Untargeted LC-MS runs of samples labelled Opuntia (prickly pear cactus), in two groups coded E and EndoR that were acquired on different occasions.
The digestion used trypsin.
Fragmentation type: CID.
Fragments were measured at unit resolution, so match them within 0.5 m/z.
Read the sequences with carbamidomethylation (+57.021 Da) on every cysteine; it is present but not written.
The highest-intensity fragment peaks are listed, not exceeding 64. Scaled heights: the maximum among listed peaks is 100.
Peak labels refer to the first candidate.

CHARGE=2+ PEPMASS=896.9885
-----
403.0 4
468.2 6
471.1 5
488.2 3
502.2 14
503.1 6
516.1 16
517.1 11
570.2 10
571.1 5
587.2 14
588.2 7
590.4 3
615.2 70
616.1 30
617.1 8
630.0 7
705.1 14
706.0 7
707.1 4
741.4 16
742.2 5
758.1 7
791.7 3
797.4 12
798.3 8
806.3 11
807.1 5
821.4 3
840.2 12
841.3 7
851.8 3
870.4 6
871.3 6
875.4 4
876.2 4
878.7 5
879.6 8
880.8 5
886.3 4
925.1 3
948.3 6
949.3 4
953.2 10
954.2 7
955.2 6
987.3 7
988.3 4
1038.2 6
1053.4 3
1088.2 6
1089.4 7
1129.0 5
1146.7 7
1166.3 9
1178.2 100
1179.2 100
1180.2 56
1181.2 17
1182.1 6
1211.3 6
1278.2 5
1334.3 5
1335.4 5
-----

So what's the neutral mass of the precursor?
Subtract 1.00728 from the m/z and multiply the result by 2: 1791.962 Da.

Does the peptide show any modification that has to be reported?
No modifications to list.

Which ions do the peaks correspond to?
y6 at 705.1, y7 +T at 806.3, y8 +F at 953.2, y11 +PGA at 1178.2, y14(2+) +FGV at 741.4, b5 at 516.1, b6 +V at 615.2, b9 +PGA at 840.2, b10 +F at 987.3, a5 at 488.2, a6 at 587.2, b6 13C at 616.1, y6 13C at 706.0, y7 13C at 807.1, b9 13C at 841.3, y8 13C at 954.2, b10 13C at 988.3

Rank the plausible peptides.
VVIFGVPGAFTPTCSLK, probability 0.99

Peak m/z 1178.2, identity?
That's y11 at m/z 1178.2, in other words the last 11 residues (PGAFTPTCSLK), charge 1+.

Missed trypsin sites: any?
Zero.

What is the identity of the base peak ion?
The identity of the m/z 1178.2 peak is y11: the last 11 residues (PGAFTPTCSLK), charge 1+.